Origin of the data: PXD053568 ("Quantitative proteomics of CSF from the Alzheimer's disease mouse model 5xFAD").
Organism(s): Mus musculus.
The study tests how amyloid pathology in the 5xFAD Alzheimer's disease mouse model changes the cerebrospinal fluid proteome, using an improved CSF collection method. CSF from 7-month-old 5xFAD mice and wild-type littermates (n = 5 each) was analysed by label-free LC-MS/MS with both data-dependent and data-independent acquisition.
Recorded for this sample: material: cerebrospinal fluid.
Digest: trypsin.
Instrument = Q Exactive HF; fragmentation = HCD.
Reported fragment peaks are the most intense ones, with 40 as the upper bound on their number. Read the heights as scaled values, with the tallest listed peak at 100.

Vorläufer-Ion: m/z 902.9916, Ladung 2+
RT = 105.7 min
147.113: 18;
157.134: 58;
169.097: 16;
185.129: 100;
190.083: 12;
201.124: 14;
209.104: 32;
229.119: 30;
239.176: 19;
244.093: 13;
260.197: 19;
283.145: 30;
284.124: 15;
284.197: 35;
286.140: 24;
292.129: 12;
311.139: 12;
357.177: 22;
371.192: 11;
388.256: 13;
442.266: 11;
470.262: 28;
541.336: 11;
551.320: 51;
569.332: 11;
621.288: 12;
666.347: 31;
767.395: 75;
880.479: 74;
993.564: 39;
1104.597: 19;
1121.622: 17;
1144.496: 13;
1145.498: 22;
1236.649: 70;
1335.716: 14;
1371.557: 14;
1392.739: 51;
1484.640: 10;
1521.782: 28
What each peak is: {"y1": 147.113, "y2": 260.197, "y3": 388.256, "y4": 551.320, "y5": 666.347, "y6": 767.395, "y7": 880.479, "y8": 993.564, "y9": 1121.622, "y10": 1236.649, "y11": 1335.716, "y12": 1392.739, "y13": 1521.782, "b2": 185.129, "b3": 284.197, "b5": 470.262, "b6": 569.332, "y9-NH3": 1104.597, "a2": 157.134, "a5": 442.266, "a6": 541.336, "int(VE-CO)": 201.124, "int(VE)": 229.119, "int(DQ)": 244.093, "int(VEG)": 286.140, "int(YQ)": 292.129, "int(DQL)": 357.177}
Possible sequences:
1. ALVEGVDQLLTDYQIK (confidence 99%)
Modified residues: none; Error: +3.8 ppm; Bonds covered: 14 of 15; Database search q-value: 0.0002; Measured neutral mass: 1803.969 Da; Order not shown by the fragments: A1-L2